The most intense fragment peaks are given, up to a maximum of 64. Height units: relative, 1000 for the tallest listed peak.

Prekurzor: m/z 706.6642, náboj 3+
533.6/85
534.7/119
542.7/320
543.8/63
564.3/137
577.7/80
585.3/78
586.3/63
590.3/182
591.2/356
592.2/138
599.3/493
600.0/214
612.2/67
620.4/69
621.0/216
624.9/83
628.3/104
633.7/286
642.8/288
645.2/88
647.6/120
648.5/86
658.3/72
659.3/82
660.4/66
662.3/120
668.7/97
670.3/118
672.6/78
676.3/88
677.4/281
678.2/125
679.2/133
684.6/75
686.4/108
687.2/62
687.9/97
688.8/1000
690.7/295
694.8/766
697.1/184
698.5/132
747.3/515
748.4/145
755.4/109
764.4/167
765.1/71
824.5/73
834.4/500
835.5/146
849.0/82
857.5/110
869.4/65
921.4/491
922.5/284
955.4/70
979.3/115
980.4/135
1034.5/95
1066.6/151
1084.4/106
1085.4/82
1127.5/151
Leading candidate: ETNVHC(+57.02)TLELSSGVWEEK, probability 90%
Chemical formula: C90H140N24O33S
Calculated mass: 2116.9735 Da
Backbone bonds with an ion: 7 of 17
Observed mass: 2116.971 Da
Order taken from the database: E1-L8, G13-V14, E16-K18
Marked peaks: y4 at 591.2, y6 +GV at 747.3, y7 +S at 834.4, y8 +S at 921.4, y9 +L at 1034.5, b8 at 955.4, b9 +E at 1084.4, b9^2 at 542.7, b10^2 +L at 599.3, b11^2 +S at 642.8, b12^2 +S at 686.4, b14^2 +GV at 764.4, b15^2 +W at 857.5, y4 M+1 at 592.2, y6 M+1 at 748.4, y7 M+1 at 835.5, y8 M+1 at 922.5, b9 M+1 at 1085.4

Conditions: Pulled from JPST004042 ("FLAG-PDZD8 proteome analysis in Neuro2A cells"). Source species: Mus musculus. Conditions of this sample: strain: Neuro2A; material: cells; extract: anti-FLAG immunoprecipitate, SDS-PAGE separated. Protease for the digest: trypsin. Run on LTQ Orbitrap. Low-resolution MS/MS; allow 0.5 m/z on fragment masses.